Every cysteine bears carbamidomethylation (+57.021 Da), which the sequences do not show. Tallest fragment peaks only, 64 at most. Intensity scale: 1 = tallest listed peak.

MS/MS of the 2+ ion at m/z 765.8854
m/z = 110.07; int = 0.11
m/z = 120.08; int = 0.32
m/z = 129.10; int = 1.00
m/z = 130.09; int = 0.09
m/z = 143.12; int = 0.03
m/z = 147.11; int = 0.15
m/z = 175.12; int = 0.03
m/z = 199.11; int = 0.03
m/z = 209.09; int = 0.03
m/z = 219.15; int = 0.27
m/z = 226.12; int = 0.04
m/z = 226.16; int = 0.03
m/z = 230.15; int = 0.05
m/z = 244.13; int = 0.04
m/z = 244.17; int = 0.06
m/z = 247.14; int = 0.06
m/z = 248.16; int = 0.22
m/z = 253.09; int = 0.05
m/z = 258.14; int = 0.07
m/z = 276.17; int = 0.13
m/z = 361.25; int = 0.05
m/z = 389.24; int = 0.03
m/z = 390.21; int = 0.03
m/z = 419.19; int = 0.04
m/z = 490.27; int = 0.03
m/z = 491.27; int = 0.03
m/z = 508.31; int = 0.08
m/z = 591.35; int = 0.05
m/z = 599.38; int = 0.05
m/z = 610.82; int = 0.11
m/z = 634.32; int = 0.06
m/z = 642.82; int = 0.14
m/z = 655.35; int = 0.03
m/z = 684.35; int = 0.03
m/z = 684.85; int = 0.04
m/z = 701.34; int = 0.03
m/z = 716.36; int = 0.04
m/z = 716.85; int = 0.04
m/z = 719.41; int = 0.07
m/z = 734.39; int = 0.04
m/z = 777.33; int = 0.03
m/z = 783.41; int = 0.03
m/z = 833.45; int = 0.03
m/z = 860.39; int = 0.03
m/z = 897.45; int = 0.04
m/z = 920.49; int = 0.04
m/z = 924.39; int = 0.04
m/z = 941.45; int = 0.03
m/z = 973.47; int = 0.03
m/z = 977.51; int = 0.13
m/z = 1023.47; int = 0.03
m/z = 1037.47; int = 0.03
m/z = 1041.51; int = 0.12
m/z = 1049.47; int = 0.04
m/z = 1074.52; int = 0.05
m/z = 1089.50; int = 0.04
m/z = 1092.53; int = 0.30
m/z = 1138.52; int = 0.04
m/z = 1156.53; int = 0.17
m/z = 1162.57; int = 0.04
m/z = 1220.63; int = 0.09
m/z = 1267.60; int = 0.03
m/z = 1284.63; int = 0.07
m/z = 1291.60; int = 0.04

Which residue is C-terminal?
Residue: lysine (K).

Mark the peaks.
imm(F)	120.08
y1-H2O	129.10
y1-NH3	130.09
y1	147.11
a2	219.15
y2-H2O	230.15
internal KD	244.13
b2	247.14
y2	248.16
internal FK	276.17
y3	361.25
b4	490.27
y4	508.31
y5-CH4SO	591.35
y12-CH4SO++	610.82
b6	634.32
y12++	642.82
y5	655.35
y13-CH4SO++	684.35
y13-CH4SO++ iso1	684.85
y13++	716.36
y13++ iso1	716.85
y7-CH4SO	719.41
y7	783.41
y8-CH4SO	833.45
y8	897.45
y9-CH4SO	920.49
y10-CH4SO	977.51
y10	1041.51
y11-CH4SO	1092.53
y11-H2O	1138.52
y11	1156.53
y12-CH4SO	1220.63
y12-NH3	1267.60
y12	1284.63

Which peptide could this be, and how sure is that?
VFKDGSNGAM[Oxidation]FLTK
Reliability: very strong

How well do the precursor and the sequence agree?
The calculated m/z comes out at 765.8847, for an error of +0.9 ppm.

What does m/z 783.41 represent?
What appears at m/z 783.41 is y7, namely the last 7 residues (GAMFLTK), charge 1+.

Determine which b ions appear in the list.
b2, b4 and b6.